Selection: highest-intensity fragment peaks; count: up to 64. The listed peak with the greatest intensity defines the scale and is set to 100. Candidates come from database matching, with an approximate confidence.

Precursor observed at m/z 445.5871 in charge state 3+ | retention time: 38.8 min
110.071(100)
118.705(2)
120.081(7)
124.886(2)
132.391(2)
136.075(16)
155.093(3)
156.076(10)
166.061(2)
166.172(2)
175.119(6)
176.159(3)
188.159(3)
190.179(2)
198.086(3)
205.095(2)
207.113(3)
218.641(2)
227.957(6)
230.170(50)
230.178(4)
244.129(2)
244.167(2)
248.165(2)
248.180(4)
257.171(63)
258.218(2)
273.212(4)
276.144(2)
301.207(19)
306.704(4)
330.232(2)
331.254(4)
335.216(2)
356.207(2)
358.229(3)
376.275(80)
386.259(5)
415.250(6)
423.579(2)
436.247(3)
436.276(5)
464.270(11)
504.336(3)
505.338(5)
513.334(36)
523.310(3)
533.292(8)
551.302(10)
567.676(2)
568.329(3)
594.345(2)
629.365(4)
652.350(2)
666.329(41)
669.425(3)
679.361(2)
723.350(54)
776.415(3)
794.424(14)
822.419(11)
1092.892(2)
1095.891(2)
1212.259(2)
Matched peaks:
y1 +K(+229.16) 376.275
y2 +H 513.334
y2^2+ 257.171
y3^2+ +V 306.704
y4 +G 669.425
y4^2+ 335.216
y6^2+ +SD 436.247
b1 +(+229.16)-A 301.207
b2 +Y 464.270
b3 +S 551.302
b4 +D 666.329
b5 +G 723.350
b6 +V 822.419
b3-H2O 533.292
a1 273.212
a2 436.276
a3 523.310
a6 794.424
imm. H 110.071
imm. Y 136.075
whole tag 230.170
Suggested sequence: (+229.16)-AYSDGVHK(+229.16)
Est. probability: 99%
Chemical formula: C54[13C]8H97N13[15N]2O17; Share of listed intensity explained: 80%; Cleavages seen: 7 of 7; Precursor neutral mass: 1333.739 Da; Residues whose order the peaks leave open: none

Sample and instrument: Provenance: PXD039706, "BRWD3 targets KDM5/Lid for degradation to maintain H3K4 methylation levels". Sample from Drosophila melanogaster. Experimental condition: material: embryos; time: 18-24 h after egg laying; extract: anti-HA immunoprecipitation; mixed conditions: BRWD3-HA IP and Oregon-R control IP, 3 replicates each. The enzyme used for digestion was trypsin. Setup: Orbitrap Fusion, HCD.